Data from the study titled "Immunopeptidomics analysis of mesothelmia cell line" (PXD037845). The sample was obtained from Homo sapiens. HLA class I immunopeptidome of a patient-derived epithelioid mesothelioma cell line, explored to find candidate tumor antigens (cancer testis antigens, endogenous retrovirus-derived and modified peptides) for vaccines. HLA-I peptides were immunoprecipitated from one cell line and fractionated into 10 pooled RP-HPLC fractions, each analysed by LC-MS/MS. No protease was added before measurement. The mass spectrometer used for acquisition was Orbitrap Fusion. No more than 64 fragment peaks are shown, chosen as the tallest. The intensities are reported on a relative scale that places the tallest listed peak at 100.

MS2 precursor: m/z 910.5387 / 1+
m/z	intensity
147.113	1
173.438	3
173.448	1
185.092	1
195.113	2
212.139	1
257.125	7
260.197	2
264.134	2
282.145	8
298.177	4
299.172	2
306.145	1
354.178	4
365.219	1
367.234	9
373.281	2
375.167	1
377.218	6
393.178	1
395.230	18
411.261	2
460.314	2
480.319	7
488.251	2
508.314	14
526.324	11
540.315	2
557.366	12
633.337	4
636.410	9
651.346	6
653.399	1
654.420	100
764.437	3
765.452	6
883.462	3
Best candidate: GAQPPSILK, probability 99%
Modified residues: none; Elemental formula: C41H71N11O12; Intensity explained: 80%; Species: Homo sapiens
Fragment annotation:
ion	m/z
y_1	147.113
internal PS	185.092
internal PP	195.113
b_3	257.125
y_2	260.197
internal PPS-H2O	264.134
internal PPS	282.145
internal PSI	298.177
b_4	354.178
y_3	373.281
internal PPSI	395.230
internal PSIL	411.261
y_4	460.314
internal PPSIL	508.314
y_5	557.366
b_7-H2O	633.337
y_6-H2O	636.410
b_7	651.346
y_6	654.420
b_8	764.437
y_7-NH3	765.452